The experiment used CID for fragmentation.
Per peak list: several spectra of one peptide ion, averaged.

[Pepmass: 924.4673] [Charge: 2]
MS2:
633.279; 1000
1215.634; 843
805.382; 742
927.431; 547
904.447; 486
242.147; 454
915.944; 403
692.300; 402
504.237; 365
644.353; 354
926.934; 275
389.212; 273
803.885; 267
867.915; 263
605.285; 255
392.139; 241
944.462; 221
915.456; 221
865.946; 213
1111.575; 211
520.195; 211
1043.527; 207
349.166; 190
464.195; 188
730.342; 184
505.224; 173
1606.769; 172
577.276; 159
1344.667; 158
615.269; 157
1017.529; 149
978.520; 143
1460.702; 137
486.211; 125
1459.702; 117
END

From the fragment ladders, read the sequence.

With a charge of 2+, the precursor at m/z 924.4673 amounts to 1846.920 Da as a neutral molecule.

y ladder (C-terminus first), start = water + proton (19.018):
y? 349.166: +330.148 = a stretch of undetermined residues
y? 464.195: +115.029 = D
y? 577.276: +113.081 = L/I
y? 692.300: +115.024 = D
y? 805.382: +113.082 = L/I
y? 904.447: +99.065 = V
y? 1017.529: +113.082 = L/I
y? 1215.634: +198.105 = a gap consistent with P + T
y? 1344.667: +129.033 = E
y? 1459.702: +115.035 = D
y? 1606.769: +147.067 = F
Subtracting the last y ion from MH+: 241.16 = a gap consistent with L/I + Q

b ladder, starting at 1.007 for a proton, read from the N-terminus:
b2 242.147: +241.140 = a gap consistent with L/I + Q
b3 389.212: +147.065 = F
b4 504.237: +115.025 = D
b5 633.279: +129.042 = E
b6 730.342: +97.063 = P
b8 944.462: +214.120 = a gap consistent with L/I + T
b9 1043.527: +99.065 = V

Joining the ladders at b 730.342 and y 1017.529: 101.06 = T

Reading, N- to C-terminus: [gap 241.140]FDEPTLVLDLD[gap 330.148] (unresolved stretches are given as masses). L = Leu or Ile.

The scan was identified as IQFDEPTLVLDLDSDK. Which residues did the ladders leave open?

241.140 Da is IQ, whose residues add up to 241.143.
330.148 Da is SDK, whose residues add up to 330.154.
Total: 1846.920 Da calculated, 1846.920 Da from the precursor.

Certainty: 0.99
Explained peaks:
| m/z | ion |
|---|---|
| 242.147 | b2 |
| 349.166 | y3 |
| 389.212 | b3 |
| 392.139 | internal FDE |
| 464.195 | y4 |
| 504.237 | b4 |
| 520.195 | internal QFDE |
| 577.276 | y5 |
| 605.285 | a5 |
| 615.269 | b5-18 |
| 633.279 | b5 |
| 692.300 | y6 |
| 730.342 | b6 |
| 803.885 | y14^2 |
| 805.382 | y7 |
| 867.915 | y15^2 |
| 904.447 | y8 |
| 915.456 | precursor-18^2 |
| 915.944 | precursor-17^2 |
| 927.431 | b8-17 |
| 944.462 | b8 |
| 1017.529 | y9 |
| 1043.527 | b9 |
| 1215.634 | y11 |
| 1344.667 | y12 |
| 1459.702 | y13 |
| 1460.702 | y13 M+1 |
| 1606.769 | y14 |